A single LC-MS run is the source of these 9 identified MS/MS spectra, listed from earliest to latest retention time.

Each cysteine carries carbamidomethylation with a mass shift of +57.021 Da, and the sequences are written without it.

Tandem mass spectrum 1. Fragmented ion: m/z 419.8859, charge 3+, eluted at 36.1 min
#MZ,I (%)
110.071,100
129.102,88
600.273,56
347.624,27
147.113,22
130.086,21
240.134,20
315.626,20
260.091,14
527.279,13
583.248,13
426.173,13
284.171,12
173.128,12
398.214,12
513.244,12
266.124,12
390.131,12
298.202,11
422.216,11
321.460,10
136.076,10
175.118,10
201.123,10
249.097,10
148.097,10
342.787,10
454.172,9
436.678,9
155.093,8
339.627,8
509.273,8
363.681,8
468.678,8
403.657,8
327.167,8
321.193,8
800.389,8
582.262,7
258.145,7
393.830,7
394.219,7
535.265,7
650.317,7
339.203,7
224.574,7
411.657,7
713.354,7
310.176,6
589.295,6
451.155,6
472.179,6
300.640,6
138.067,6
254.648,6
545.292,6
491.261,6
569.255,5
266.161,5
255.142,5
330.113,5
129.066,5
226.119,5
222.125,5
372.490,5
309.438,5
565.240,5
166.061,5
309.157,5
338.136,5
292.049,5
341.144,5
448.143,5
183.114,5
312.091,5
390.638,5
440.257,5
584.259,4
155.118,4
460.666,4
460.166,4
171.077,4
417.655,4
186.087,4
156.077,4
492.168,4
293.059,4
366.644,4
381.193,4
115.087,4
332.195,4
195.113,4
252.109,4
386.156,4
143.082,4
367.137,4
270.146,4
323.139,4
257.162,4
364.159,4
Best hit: EKVTSLSDNHK 99%
Mass error: -0.2 ppm; Share of listed intensity explained: 44%; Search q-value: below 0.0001; Species: Mus musculus; Neutral mass: 1256.636 Da; Residues the ladder does not order: E1-K2, V3-T4
Assigned peaks: imm. H 110.071; y1-H2O 129.102; y5 600.273; y1 147.113; y1-NH3 130.086; b2-H2O 240.134; b5-H2O 527.279; y5-NH3 583.248; y2 284.171; y3 398.214; y4 513.244; y7 800.389; y5-H2O 582.262; b2 258.145; b3-H2O 339.203; y6 713.354; y5++ 300.640; b5 545.292; y2-H2O 266.161; y3-NH3 381.193; int. DNH 367.137

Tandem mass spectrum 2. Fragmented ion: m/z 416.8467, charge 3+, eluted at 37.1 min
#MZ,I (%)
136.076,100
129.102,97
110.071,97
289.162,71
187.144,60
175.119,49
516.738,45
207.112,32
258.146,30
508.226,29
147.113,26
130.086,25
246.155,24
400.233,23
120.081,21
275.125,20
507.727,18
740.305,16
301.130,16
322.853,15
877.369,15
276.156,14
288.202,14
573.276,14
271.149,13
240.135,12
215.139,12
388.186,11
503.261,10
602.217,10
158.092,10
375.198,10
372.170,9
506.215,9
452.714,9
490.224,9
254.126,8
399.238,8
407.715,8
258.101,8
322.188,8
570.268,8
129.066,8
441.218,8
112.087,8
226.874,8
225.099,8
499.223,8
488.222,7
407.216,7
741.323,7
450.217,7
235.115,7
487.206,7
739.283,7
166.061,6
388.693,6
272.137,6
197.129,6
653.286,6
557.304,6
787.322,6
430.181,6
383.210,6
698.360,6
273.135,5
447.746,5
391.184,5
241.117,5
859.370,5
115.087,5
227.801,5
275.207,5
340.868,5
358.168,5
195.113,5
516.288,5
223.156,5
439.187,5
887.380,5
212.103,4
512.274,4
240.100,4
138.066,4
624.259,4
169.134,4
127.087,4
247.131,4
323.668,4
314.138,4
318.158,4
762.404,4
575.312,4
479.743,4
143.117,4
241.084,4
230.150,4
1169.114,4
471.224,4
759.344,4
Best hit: AYHHSFDDEK 99%
Mass error: -2.0 ppm; Share of listed intensity explained: 39%; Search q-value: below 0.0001; Species: Mus musculus; Neutral mass: 1247.518 Da; Residues the ladder does not order: A1-Y2
Assigned peaks: imm. Y 136.076; y1-H2O 129.102; imm. H 110.071; a2 207.112; y2-H2O 258.146; y1 147.113; y1-NH3 130.086; imm. F 120.081; y8++ 507.727; y6 740.305; y7 877.369; y2 276.156; b3 372.170; y4 506.215; y5 653.286; y7-H2O++ 430.181; y3 391.184; y7-H2O 859.370; y7++ 439.187

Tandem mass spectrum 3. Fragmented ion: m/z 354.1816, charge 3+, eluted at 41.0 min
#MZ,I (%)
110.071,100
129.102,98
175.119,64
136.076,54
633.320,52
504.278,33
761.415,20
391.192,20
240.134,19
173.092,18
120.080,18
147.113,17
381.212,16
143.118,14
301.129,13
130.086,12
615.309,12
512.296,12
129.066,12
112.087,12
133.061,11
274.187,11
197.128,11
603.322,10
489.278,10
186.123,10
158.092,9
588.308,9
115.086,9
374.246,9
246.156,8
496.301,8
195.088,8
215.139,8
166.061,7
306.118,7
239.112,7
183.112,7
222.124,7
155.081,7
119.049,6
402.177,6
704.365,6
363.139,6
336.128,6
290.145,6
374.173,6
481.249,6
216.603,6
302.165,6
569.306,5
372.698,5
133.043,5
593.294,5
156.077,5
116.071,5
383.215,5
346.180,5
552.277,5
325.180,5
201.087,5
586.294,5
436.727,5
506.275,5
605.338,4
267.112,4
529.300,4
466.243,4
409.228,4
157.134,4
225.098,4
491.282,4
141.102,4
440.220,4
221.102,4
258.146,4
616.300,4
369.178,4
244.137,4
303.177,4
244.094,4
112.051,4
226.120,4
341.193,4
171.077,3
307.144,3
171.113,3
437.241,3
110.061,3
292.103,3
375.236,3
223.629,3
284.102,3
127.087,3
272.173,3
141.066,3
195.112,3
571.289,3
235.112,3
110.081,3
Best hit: YFTHHSIR 95%
Mass error: -1.9 ppm; Share of listed intensity explained: 26%; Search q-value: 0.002; Species: Mus musculus; Neutral mass: 1059.523 Da; Residues the ladder does not order: Y1-T3, S6-I7
Assigned peaks: imm. H 110.071; y1 175.119; imm. Y 136.076; imm. F 120.080; y4 512.296; imm. R-NH3 112.087; y1-NH3 158.092; y5++ 325.180; y3 375.236

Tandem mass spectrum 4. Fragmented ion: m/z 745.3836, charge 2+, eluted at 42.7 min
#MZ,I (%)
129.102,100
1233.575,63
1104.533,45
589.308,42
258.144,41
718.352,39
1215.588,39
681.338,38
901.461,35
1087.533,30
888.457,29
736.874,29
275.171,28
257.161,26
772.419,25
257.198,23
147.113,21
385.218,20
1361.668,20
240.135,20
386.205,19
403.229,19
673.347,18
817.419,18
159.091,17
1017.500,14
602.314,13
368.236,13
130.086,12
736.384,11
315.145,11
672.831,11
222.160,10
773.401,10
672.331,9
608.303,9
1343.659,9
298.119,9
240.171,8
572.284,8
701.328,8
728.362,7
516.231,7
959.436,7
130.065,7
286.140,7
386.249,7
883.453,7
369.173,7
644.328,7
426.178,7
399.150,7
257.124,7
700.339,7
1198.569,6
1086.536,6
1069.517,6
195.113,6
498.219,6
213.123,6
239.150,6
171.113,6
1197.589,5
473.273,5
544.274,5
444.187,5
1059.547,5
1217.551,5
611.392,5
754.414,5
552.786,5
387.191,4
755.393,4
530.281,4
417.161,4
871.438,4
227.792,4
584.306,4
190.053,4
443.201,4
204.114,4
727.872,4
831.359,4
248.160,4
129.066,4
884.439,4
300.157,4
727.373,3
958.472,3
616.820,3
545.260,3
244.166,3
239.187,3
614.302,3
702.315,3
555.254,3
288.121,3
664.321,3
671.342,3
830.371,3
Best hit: KKESEAVEWQQK 99%
Mass error: -3.1 ppm; Share of listed intensity explained: 80%; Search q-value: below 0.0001; Species: Mus musculus; Neutral mass: 1488.753 Da; Residues the ladder does not order: none
Assigned peaks: y1-H2O 129.102; y10 1233.575; y9 1104.533; y4 589.308; y2-NH3 258.144; y5 718.352; b10 1215.588; y11++ 681.338; b8 901.461; b9 1087.533; y7 888.457; prec-NH3++ 736.874; y2 275.171; y2-H2O 257.161; b7 772.419; b2 257.198; y1 147.113; y3-H2O 385.218; y11 1361.668; y3-NH3 386.205; y3 403.229; b6 673.347; y6 817.419; imm. W 159.091; y8 1017.500; b5 602.314; y1-NH3 130.086; prec-H2O++ 736.384; int. WQ 315.145; y11-NH3++ 672.831; b11++ 672.331; b10++ 608.303; b11 1343.659; b2-NH3 240.171; y4-NH3 572.284; y5-NH3 701.328; b8-H2O 883.453; int. EWQ-H2O 426.178; int. QQ 257.124; y5-H2O 700.339; b10-NH3 1198.569; int. AV 171.113; b10-H2O 1197.589; b4 473.273; b9++ 544.274; int. EWQ 444.187; a9 1059.547; b7-H2O 754.414; b7-NH3 755.393; int. ESEA 417.161; y7-NH3 871.438; b5-H2O 584.306; int. WQQ 443.201; b8-NH3 884.439; int. EAV 300.157; b2-H2O 239.187

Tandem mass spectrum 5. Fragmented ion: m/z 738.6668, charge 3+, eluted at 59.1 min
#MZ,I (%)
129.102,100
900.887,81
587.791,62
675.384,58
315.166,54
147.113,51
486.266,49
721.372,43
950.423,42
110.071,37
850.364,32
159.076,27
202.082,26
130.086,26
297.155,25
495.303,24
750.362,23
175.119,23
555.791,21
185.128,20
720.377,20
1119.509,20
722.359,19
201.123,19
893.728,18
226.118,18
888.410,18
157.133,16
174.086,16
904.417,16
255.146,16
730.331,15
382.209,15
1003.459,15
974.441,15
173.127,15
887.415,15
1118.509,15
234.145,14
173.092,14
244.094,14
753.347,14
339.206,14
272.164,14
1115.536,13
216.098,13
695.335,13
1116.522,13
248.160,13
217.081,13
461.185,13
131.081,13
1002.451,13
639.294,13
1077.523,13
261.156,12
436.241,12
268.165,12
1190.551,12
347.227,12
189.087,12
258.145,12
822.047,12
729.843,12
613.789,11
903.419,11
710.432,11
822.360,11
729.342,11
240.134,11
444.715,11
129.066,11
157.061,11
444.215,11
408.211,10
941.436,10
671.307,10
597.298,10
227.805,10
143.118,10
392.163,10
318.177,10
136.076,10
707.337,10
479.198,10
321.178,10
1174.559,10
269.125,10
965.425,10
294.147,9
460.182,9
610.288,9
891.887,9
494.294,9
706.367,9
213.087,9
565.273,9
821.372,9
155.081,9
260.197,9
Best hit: NSLVTGGEDDRMSVNSGSSSSK 99%
Mass error: -3.6 ppm; Share of listed intensity explained: 32%; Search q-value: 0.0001; Species: Mus musculus; Neutral mass: 2212.979 Da; Residues the ladder does not order: N1-S2, G6-D9, R11-N15, S16-S18
Assigned peaks: y1-H2O 129.102; y18++ 900.887; b3 315.166; y1 147.113; y19++ 950.423; y17++ 850.364; b2 202.082; y1-NH3 130.086; b3-H2O 297.155; a2 174.086; y2 234.145; int. GGE 244.094; int. TGG 216.098; y7 639.294; int. VTG 258.145; y12++ 613.789; int. VTG-H2O 240.134; y4 408.211; y13++ 671.307; y3 321.178; y18-H2O++ 891.887

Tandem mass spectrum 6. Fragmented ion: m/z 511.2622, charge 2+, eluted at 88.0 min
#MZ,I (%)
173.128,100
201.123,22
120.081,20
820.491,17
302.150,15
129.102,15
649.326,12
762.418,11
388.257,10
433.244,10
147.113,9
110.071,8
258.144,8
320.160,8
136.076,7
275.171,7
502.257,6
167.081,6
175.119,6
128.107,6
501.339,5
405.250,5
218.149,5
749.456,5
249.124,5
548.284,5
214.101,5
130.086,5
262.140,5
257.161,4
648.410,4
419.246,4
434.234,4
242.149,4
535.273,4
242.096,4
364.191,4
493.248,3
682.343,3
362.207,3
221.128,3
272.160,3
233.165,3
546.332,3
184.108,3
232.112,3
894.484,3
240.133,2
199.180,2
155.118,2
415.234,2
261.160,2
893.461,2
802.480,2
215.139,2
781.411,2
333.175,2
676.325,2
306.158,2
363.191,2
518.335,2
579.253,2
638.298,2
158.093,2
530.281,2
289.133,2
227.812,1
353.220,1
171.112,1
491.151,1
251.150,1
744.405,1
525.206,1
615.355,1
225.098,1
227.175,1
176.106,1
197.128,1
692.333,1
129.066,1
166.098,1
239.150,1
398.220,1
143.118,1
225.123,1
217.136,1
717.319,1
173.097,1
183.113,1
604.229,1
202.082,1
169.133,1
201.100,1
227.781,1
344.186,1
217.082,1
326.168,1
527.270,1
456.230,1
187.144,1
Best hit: QMLTELMR 90%
Mass error: +0.2 ppm; Share of listed intensity explained: 13%; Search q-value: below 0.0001; Species: Mus musculus; Neutral mass: 1020.510 Da; Residues the ladder does not order: none
Assigned peaks: y5 649.326; y6 762.418; prec-H2O++ 502.257; y1 175.119; y4 548.284; y3 419.246; b2-H2O 242.096; a2 232.112; y7 893.461; y2 306.158; y1-NH3 158.093; y4-H2O 530.281; y2-NH3 289.133; y6-H2O 744.405; b4-H2O 456.230
Probable co-eluting peptide: NDASHLLVFTTDAK, charge 3, m/z 511.26; its peaks: y1 147.113; y2 218.149; y3 333.175; b5 525.206; y5 535.273; y6 682.343; y7 781.411

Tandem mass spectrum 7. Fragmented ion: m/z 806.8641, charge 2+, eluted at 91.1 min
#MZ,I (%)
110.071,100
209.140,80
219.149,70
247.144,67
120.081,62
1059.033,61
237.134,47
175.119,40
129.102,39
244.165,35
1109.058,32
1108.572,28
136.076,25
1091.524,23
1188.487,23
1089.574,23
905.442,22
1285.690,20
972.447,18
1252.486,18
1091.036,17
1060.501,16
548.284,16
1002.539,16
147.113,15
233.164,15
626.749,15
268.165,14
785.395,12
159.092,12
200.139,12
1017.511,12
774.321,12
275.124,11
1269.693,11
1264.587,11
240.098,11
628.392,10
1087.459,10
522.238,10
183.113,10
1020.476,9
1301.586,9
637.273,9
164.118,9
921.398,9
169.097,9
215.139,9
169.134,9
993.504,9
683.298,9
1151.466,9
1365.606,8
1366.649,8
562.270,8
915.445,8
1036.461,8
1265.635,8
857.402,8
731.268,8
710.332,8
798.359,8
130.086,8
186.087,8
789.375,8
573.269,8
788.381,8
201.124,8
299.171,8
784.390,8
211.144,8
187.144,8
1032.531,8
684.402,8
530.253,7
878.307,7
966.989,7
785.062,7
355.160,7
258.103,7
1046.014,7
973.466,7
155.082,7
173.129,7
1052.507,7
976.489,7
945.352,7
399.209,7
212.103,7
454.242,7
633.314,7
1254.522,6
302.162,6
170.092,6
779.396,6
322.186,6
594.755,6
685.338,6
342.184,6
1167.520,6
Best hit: QGYPDHMVFSEFR 90%; alternatively VFITDDFHDM[Oxidation]MPK with an M+1 precursor 5%
The fragments do not clearly separate these candidates.
Mass error: -0.2 ppm; Share of listed intensity explained: 20%; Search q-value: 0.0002; Species: Mus musculus; Neutral mass: 1611.714 Da; Residues the ladder does not order: Q1-G2, F9-E11
Assigned peaks for the leading candidate: imm. H 110.071; imm. F 120.081; y1 175.119; imm. Y 136.076; y10 1264.587; b11-H2O++ 637.273; y7 915.445; prec-NH3++ 798.359; b2 186.087; y6 784.390; y8 1052.507; y2 322.186; y5 685.338; y9 1167.520

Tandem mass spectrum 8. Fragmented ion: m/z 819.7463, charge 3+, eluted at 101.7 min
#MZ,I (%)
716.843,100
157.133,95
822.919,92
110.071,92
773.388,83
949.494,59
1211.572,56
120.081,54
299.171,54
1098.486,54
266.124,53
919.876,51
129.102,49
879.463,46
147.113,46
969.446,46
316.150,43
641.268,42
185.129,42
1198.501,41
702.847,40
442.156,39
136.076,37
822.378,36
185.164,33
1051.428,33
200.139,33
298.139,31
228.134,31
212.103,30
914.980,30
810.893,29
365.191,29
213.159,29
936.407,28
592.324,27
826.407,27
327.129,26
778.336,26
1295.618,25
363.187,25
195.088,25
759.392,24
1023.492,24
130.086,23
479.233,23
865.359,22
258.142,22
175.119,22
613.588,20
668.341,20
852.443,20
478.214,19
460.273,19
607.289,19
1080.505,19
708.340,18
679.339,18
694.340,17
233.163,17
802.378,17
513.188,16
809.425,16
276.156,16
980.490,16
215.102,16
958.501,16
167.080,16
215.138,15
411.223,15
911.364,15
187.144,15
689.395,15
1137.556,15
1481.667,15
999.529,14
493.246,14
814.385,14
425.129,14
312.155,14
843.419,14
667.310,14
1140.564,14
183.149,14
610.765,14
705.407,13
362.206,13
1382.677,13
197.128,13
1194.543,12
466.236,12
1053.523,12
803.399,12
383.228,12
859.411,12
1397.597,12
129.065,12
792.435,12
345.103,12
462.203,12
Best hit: AINISGLAHVENEEQYTQALEK 99%
Mass error: -0.5 ppm; Share of listed intensity explained: 22%; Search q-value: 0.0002; Species: Mus musculus; Neutral mass: 2456.217 Da; Residues the ladder does not order: A1-I2, S5-A8, H9-V10, E11-E14, T17-Q18, A19-L20
Assigned peaks: a2 157.133; imm. H 110.071; b3 299.171; y1-H2O 129.102; y1 147.113; b2 185.129; imm. Y 136.076; y18++ 1023.492; y1-NH3 130.086; y2-H2O 258.142; y7 852.443; y4 460.273; y2 276.156; y8 980.490; y6 689.395; y12 1481.667; b15++ 803.399; y14++ 859.411
Probable co-eluting peptide: LVLGTHTSDEQNHLVIASVQLPNDDAQFDASHYDSEK, charge 5, m/z 819.59; its peaks: b2 213.159; y3 363.187; y4 478.214; y6 778.336; y8 936.407; y9 1051.428; b10 1053.523; y10 1198.501; b12 1295.618; y12 1397.597

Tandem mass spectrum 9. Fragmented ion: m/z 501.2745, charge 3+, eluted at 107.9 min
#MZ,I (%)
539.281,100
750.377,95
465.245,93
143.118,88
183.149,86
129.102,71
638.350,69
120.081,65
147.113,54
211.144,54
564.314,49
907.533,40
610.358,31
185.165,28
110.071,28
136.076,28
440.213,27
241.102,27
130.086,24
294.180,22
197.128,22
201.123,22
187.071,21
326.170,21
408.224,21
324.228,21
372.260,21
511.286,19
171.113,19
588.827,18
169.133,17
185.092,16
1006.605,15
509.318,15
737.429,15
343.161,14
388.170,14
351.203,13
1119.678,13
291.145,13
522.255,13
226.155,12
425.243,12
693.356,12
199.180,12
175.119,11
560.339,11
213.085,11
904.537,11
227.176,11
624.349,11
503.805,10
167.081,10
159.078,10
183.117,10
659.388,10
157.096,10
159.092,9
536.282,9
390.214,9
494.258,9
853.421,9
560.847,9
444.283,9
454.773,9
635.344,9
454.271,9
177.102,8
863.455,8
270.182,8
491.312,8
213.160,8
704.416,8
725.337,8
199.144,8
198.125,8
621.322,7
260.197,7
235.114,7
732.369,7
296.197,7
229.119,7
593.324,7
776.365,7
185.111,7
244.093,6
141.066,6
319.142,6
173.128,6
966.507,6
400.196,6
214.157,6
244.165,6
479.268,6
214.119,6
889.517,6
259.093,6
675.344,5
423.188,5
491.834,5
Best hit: LPDPLLKDMFGQK 95%
Mass error: +0.4 ppm; Share of listed intensity explained: 21%; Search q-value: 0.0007; Species: Mus musculus; Neutral mass: 1500.802 Da; Residues the ladder does not order: L1-P2, P4-L5, K7-Q12
Assigned peaks: a2 183.149; y1-H2O 129.102; imm. F 120.081; y1 147.113; b2 211.144; y1-NH3 130.086; b3 326.170; y10++ 588.827; y7 853.421; y8 966.507
Probable co-eluting peptide: VPVENVLGEVGGGFK, charge 3, m/z 500.94; its peaks: b2 197.128; y2 294.180; b3 296.197; y3 351.203; y4 408.224; y5 465.245; b5 539.281; y6 564.314; b6 638.350; y7 693.356; y8 750.377; y9 863.455

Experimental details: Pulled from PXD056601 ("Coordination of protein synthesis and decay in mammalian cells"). The sample comes from Mus musculus. The digestion used trypsin. Fragmentation was carried out by HCD, with Orbitrap Exploris 480 as the instrument.